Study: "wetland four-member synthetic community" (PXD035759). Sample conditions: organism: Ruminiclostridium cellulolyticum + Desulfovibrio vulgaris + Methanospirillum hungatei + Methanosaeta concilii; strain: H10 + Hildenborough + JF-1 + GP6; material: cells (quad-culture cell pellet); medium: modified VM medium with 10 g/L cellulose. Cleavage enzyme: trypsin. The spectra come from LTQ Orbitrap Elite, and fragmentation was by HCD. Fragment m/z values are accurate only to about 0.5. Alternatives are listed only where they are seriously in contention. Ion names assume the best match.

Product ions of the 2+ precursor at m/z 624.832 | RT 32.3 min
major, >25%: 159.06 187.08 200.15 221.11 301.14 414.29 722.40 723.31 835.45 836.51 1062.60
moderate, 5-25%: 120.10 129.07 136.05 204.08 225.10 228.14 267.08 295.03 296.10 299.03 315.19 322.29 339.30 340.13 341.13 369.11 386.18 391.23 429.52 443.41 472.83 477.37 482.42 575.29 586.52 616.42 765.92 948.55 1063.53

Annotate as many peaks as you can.
y6 = 722.40, y7 = 835.45, a2 = 159.06, b3 = 301.14, b2 = 187.08, y7 iso1 = 836.51, b4 = 414.29, y9 = 1062.60, y6 iso1 = 723.31, y5 = 575.29, a4 = 386.18, y8 = 948.55, y1-H2O = 129.07, y2 = 204.08, imm. F = 120.10, y3-NH3 = 315.19, y9 iso1 = 1063.53

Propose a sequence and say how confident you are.
SVNLIFNEQGK (prob. 99%)